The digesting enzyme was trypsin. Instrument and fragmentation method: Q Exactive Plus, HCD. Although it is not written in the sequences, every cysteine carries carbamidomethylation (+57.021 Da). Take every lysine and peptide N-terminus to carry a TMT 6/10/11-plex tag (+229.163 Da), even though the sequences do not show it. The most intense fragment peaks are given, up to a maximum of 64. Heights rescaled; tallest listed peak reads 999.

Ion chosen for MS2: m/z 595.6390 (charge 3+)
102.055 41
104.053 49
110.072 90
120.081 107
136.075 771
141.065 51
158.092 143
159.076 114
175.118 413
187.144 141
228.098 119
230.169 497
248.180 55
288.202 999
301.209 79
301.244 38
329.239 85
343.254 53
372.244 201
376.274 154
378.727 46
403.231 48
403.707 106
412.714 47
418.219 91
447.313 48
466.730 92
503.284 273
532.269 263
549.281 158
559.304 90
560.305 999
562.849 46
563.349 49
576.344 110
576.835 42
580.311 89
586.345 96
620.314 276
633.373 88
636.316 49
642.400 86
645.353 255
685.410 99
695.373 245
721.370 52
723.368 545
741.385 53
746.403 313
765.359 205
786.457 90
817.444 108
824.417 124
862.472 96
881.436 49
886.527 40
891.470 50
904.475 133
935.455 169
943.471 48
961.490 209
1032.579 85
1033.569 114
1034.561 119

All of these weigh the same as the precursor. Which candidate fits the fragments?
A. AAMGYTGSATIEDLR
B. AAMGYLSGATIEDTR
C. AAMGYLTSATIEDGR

Choose A, AAMGYTGSATIEDLR. The number of matched b and y ions is 16 for A, 6 for B and 6 for C.

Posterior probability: 0.99
Ions assigned: 288.202 [y2]; 560.305 [b4]; 136.075 [imm. Y]; 723.368 [b5]; 230.169 [whole tag]; 175.118 [y1]; 746.403 [y6]; 503.284 [b3]; 532.269 [y4]; 645.353 [y5]; 695.373 [a5]; 961.490 [y9]; 372.244 [b2]; 158.092 [y1-NH3]; 904.475 [y8]; 824.417 [b6]; 159.076 [int TG]; 817.444 [y7]; 301.209 [b1]; 141.065 [int TG-H2O]; 104.053 [imm. M]; 881.436 [b7]; 403.231 [y3]; 943.471 [y9-H2O]; 102.055 [imm. E]